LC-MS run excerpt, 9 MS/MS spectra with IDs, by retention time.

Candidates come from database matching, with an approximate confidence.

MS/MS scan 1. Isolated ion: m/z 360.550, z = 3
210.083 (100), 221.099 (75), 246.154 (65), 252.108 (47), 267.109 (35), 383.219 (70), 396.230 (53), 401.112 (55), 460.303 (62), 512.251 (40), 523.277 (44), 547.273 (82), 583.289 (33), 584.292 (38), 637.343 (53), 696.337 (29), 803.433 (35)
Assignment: KAALIAEHAR
Confidence: fairly confident
Other contenders: -
Cleavages seen: 4 of 9
Source protein: Small ribosomal subunit protein uS15 (rpsO, B8GWZ1)
Location: 8-17
Residues whose order the peaks leave open: K1-I5, A9-R10
Fragment matches: 246.154 y2, 383.219 y3, 396.230 y7-H2O++, 512.251 y4, 583.289 y5

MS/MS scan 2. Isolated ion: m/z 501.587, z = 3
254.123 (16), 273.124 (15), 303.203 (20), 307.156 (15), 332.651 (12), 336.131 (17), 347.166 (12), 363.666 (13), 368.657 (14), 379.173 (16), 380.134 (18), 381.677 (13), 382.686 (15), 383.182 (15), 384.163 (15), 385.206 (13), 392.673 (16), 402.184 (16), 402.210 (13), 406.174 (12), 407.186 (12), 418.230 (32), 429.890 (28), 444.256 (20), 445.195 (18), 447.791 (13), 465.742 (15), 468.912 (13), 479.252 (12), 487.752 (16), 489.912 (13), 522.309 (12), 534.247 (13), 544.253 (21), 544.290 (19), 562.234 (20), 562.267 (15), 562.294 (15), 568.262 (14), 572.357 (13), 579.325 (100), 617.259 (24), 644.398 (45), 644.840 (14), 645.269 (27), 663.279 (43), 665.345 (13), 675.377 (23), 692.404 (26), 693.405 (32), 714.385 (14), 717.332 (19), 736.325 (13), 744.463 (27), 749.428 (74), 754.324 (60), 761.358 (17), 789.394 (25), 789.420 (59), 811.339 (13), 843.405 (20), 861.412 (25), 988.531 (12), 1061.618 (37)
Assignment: TGGHYTHGLGAYLR
Confidence: fairly confident
Other contenders: -
Cleavages seen: 6 of 13
Source protein: histidine kinase (CCNA_02606, A0A0H3CCJ6)
Location: 135-148
Residues whose order the peaks leave open: T1-G3, H4-T6, A11-R14
Fragment matches: 368.657 b7-H2O++, 406.174 b8++, 429.890 y11+++, 522.309 y4, 562.294 y5-NH3, 579.325 y5, 617.259 b6, 675.377 y6-NH3, 692.404 y6, 736.325 b7-H2O, 749.428 y7, 754.324 b7, 811.339 b8

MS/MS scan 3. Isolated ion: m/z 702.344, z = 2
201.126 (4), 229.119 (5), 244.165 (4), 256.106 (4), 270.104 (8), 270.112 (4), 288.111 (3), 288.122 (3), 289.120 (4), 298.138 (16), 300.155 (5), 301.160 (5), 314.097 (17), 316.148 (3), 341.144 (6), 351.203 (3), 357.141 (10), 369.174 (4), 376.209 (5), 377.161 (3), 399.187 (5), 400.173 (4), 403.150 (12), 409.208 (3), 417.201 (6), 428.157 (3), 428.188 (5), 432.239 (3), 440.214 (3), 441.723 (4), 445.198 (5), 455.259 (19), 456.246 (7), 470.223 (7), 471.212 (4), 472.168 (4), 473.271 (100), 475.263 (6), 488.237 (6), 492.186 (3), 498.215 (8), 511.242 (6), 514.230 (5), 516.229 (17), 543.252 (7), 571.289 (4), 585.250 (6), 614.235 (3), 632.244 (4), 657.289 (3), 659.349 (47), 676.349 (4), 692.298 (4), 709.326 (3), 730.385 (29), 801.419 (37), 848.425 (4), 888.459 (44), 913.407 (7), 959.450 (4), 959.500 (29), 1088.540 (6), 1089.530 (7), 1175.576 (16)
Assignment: LDSEASAAWPQTK
Confidence: confident
Other contenders: -
Cleavages seen: 8 of 12
Source protein: Hot dog superfamily protein (CCNA_00216, A0A0H3C5E6)
Location: 55-67
Residues whose order the peaks leave open: L1-D2, P10-K13
Fragment matches: 201.126 a2, 229.119 b2, 288.122 internal SEA, 298.138 b3-H2O, 316.148 b3, 417.201 a4, 445.198 b4, 455.259 y4-H2O, 456.246 y4-NH3, 473.271 y4, 488.237 a5, 498.215 b5-H2O, 516.229 b5, 585.250 b6-H2O, 659.349 y5, 730.385 y6, 801.419 y7, 888.459 y8, 913.407 b9-H2O, 959.500 y9, 1088.540 y10, 1175.576 y11

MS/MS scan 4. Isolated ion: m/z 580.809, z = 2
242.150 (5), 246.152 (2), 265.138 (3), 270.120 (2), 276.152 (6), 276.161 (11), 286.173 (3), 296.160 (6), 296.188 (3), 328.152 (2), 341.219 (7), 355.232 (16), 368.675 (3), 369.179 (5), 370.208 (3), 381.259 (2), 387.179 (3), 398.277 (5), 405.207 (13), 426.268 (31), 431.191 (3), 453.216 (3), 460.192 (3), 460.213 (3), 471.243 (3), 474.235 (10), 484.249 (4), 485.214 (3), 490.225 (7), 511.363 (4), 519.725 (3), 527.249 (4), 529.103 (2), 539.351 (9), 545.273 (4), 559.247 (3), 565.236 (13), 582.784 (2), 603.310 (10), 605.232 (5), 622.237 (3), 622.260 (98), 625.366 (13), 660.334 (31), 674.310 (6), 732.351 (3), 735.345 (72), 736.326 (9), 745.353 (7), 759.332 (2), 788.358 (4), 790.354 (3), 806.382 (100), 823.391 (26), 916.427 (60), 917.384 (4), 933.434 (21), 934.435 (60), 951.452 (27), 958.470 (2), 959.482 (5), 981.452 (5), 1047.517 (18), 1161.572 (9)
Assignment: ILQALGC[+57.0215]ETR
Confidence: confident
Other contenders: -
Cleavages seen: 8 of 9
Source protein: NADPH-dependent FMN reductase ArsH (CCNA_01574, A0A0H3C6Z4)
Location: 55-64
Residues whose order the peaks leave open: T9-R10
Fragment matches: 242.150 internal LQ, 276.161 y2, 355.232 b3, 370.208 internal QALG, 405.207 y3, 426.268 b4, 539.351 b5, 565.236 y4, 605.232 y5-NH3, 622.260 y5, 735.345 y6, 806.382 y7, 916.427 y8-H2O, 934.435 y8, 1047.517 y9

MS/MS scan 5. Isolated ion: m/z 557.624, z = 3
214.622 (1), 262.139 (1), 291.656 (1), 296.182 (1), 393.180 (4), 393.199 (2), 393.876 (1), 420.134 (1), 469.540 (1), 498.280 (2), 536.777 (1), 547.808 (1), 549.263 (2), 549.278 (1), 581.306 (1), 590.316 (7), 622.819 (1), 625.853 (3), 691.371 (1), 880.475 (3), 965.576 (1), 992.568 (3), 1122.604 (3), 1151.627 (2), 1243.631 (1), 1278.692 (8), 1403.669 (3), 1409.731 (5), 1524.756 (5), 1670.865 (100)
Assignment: RRDPGQLGLEGVMDK
Confidence: confident
Other contenders: -
Cleavages seen: 8 of 14
Source protein: Zinc-dependent metalloprotease, MMP subfamily 2 (CCNA_03467, A0A0H3CF07)
Location: 703-717
Residues whose order the peaks leave open: R1-D3, P4-G5, Q6-G8, L9-E10
Fragment matches: 214.622 b3++, 262.139 y2, 291.656 b5++, 296.182 b2-NH3, 393.180 y3, 581.306 b11-H2O++, 590.316 b11++, 880.475 b8, 1122.604 b10, 1243.631 y12, 1278.692 b12, 1409.731 b13, 1524.756 b14, 1670.865 prec

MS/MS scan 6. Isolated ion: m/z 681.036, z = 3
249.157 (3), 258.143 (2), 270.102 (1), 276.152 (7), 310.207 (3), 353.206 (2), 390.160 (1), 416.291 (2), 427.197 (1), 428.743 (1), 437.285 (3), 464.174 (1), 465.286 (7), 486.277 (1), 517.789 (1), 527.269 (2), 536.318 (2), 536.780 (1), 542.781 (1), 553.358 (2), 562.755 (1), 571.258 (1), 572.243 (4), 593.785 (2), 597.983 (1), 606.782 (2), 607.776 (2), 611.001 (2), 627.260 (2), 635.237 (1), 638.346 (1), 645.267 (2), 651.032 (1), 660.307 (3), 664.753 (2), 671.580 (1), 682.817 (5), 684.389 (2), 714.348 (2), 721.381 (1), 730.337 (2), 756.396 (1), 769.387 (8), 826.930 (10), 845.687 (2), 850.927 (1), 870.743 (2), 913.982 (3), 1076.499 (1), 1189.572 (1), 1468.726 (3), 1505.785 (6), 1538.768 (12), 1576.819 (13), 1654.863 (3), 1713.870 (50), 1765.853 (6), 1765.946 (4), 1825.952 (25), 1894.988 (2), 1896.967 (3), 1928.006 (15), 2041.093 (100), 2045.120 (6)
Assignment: ITIHAFC[+57.0215]ARPETAALIEK
Confidence: confident
Other contenders: -
Cleavages seen: 10 of 17
Source protein: Pilus assembly ATPase CpaE (cpaE, A0A0H3CAK9)
Location: 127-144
Residues whose order the peaks leave open: F6-R9, P10-A13, A14-L15
Fragment matches: 258.143 y2-H2O, 276.152 y2, 310.207 b3-H2O, 428.743 y8-H2O++, 437.285 a4, 465.286 b4, 486.277 y9++, 527.269 b9-NH3++, 536.318 b5, 826.930 b15++, 913.982 y16++, 1468.726 b13, 1505.785 y13, 1576.819 y14, 1713.870 y15, 1765.946 b16, 1894.988 b17, 1928.006 y17, 2041.093 prec

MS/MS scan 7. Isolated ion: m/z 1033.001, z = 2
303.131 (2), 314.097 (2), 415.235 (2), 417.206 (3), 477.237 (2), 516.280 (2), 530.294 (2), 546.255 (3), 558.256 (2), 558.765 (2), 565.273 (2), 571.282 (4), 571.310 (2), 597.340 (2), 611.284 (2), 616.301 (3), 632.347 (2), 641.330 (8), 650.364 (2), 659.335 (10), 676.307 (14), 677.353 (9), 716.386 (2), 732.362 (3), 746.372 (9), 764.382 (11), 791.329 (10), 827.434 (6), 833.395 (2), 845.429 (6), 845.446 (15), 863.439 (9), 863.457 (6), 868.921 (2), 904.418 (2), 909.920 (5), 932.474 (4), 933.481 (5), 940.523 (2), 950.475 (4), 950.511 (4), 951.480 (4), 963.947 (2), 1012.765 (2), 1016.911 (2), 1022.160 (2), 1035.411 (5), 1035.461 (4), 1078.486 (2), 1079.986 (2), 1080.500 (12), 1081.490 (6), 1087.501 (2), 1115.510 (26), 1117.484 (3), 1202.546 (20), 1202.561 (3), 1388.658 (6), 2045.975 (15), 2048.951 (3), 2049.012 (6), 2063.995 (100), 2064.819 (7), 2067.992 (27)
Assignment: FVTESLSVSPQVDPADM[+15.9949]AR
Confidence: fairly confident
Other contenders: -
Cleavages seen: 8 of 18
Source protein: Phosphatase (CCNA_00973, A0A0H3C6T6)
Location: 6-24
Residues whose order the peaks leave open: F1-V2, T3-E4, S5-L6, P10-V12, P14-R19
Fragment matches: 477.237 b4, 546.255 b5-H2O, 558.256 y10++, 659.335 b6-H2O, 676.307 y6, 677.353 b6, 746.372 b7-H2O, 764.382 b7, 791.329 y7, 845.446 b8-H2O, 863.457 b8, 909.920 y17++, 932.474 b9-H2O, 933.481 b9-H2O 13C, 950.475 b9, 1115.510 y10, 1202.546 y11, 1388.658 y13

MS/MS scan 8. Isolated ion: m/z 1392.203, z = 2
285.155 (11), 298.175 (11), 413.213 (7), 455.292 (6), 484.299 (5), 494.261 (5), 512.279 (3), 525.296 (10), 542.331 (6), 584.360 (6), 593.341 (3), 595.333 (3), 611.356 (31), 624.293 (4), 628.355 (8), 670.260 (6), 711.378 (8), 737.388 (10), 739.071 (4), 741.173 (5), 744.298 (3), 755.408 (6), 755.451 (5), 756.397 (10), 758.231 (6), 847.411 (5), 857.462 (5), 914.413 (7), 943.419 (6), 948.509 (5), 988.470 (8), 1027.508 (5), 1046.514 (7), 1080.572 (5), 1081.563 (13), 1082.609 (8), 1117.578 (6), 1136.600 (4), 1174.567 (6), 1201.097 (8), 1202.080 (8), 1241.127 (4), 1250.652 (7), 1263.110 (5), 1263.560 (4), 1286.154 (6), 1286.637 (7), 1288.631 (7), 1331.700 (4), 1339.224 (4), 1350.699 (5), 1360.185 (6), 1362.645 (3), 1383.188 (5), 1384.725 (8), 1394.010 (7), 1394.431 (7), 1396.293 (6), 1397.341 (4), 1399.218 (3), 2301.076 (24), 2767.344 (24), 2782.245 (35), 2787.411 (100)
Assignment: VNAVVQGSPLDPATM[+15.9949]IGAQASEEQLNK
Confidence: fairly confident
Other contenders: -
Cleavages seen: 8 of 26
Source protein: Aldehyde dehydrogenase (CCNA_03695, A0A0H3CCV8)
Location: 325-351
Residues whose order the peaks leave open: V1-A3, G7-S8, P9-D11, P12-I16, G17-A18, Q19-A20, S21-K27
Fragment matches: 285.155 b3, 298.175 internal SPL, 494.261 internal PLDPA, 593.341 b6-H2O, 611.356 b6, 737.388 b8-H2O, 755.408 b8, 847.411 y7, 948.509 b10-NH3, 1046.514 y9, 1080.572 b11, 1174.567 y11, 1241.127 y24-H2O++, 1331.700 b14-H2O, 1383.188 prec-H2O++, 2301.076 y22

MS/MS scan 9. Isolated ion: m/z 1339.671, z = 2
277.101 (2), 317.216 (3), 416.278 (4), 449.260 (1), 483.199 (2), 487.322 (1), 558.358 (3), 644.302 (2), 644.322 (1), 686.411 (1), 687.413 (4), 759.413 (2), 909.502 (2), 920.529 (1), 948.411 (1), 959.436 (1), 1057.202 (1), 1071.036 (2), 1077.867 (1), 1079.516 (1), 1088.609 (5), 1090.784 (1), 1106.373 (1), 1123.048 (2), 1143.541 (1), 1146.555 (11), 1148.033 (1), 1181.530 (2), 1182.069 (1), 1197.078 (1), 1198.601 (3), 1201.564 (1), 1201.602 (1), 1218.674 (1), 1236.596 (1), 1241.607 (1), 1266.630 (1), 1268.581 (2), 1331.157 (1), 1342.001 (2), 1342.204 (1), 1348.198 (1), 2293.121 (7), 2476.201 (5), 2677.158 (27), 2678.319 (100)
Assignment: VVSTPC[+57.0215]WELFDQQPAAYQAAVIGK
Confidence: fairly confident
Other contenders: -
Cleavages seen: 10 of 23
Source protein: Transketolase (CCNA_03735, A0A0H3CFS6)
Location: 573-596
Residues whose order the peaks leave open: V1-S3, P5-C6, W7-E8, L9-Q13, P14-A15, A16-Y17, A20-V21, I22-K24
Fragment matches: 317.216 y3, 487.322 y5, 558.358 y6, 644.302 b6, 686.411 y7, 920.529 y9, 959.436 b8, 1088.609 y11, 1146.555 y20++, 1197.078 y21++, 1201.564 b10-H2O, 1331.157 prec-NH3++, 2678.319 prec

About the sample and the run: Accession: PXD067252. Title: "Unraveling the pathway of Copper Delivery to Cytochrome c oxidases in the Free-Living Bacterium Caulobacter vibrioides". Material from Caulobacter vibrioides NA1000 was analysed. Protease for the digest: trypsin. The measurements were made on timsTOF Pro.